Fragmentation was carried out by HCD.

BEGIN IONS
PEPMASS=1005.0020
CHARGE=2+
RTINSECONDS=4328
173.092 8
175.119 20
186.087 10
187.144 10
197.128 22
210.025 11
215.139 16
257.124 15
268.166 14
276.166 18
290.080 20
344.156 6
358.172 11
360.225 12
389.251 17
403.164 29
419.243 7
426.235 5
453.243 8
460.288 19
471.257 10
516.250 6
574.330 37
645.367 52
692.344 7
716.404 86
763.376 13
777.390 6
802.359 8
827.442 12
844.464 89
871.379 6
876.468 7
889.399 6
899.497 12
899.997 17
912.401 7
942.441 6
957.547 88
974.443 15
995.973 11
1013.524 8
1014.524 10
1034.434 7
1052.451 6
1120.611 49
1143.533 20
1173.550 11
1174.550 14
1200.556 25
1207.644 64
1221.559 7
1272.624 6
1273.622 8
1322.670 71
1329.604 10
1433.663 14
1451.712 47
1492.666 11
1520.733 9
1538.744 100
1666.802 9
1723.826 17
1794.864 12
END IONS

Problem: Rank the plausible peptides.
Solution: LTAGQSEDSYLQAANALTR
Chance of being right: 0.99

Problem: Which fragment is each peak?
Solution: [(173.09, "internal-TA"), (175.12, "y1"), (186.09, "internal-GQ"), (187.14, "a2"), (197.13, "b2-H2O"), (215.14, "b2"), (257.12, "internal-AGQ"), (268.17, "b3-H2O"), (276.17, "y2"), (344.16, "internal-AGQS"), (358.17, "internal-TAGQ"), (389.25, "y3"), (453.24, "b5-H2O"), (460.29, "y4"), (471.26, "b5"), (574.33, "y5"), (645.37, "y6"), (716.40, "y7"), (802.36, "b8"), (827.44, "y8-NH3"), (844.46, "y8"), (871.38, "b9-H2O"), (957.55, "y9"), (1034.43, "b10-H2O"), (1052.45, "b10"), (1120.61, "y10"), (1207.64, "y11"), (1322.67, "y12"), (1451.71, "y13"), (1520.73, "y14-H2O"), (1538.74, "y14"), (1666.80, "y15"), (1723.83, "y16"), (1794.86, "y17")]

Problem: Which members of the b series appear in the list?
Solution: b2, b5, b8 and b10.

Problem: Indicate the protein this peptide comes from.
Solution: Collagen alpha-3(VI) chain (COL6A3, P12111), residues 750 to 768.